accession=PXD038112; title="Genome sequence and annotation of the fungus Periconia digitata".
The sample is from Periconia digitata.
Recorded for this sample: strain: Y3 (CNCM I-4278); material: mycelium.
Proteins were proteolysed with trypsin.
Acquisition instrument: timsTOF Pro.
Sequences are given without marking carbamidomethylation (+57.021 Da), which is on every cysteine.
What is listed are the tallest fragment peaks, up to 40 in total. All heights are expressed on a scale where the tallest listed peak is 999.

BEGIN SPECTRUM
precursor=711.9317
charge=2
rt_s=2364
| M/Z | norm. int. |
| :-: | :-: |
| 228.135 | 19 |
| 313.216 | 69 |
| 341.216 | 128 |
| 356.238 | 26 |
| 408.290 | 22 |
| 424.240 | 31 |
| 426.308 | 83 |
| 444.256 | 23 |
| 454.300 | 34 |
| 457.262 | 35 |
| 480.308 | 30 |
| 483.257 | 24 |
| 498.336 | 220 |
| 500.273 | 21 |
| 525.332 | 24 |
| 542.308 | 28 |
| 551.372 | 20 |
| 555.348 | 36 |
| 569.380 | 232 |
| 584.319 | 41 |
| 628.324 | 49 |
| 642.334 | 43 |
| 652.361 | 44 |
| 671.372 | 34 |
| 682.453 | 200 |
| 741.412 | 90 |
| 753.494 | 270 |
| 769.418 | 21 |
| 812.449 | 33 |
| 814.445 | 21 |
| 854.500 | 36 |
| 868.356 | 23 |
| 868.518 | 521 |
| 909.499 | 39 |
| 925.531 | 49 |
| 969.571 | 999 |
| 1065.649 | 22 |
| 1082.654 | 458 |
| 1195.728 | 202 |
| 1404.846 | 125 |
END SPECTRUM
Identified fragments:
498.34 y4
569.38 y5 +A
682.45 y6 +L
753.49 y7 +A
868.52 y8 +D
969.57 y9 +T
1082.65 y10 +L
1195.73 y11 +I
228.14 b3 +GAV
341.22 b4 +I
454.30 b5 +L
555.35 b6 +T
741.41 b8 +DA
854.50 b9 +L
925.53 b10 +A
652.36 b7-H2O
426.31 a5
First choice: GAVILTDALAPLLR, very high, 99%
Mods: none; Calculated monoisotopic mass: 1421.8606 Da; Matched intensity: 82%; Cleavages seen: 8 of 13; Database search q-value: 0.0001; Source protein: Short chain dehydrogenase (PDIGIT_LOCUS2710, A0A9W4U8N1); Measured neutral mass: 1421.849 Da; Termini: one end was not made by the enzyme; Order not fixed by the main ion series: G1-V3, P11-R14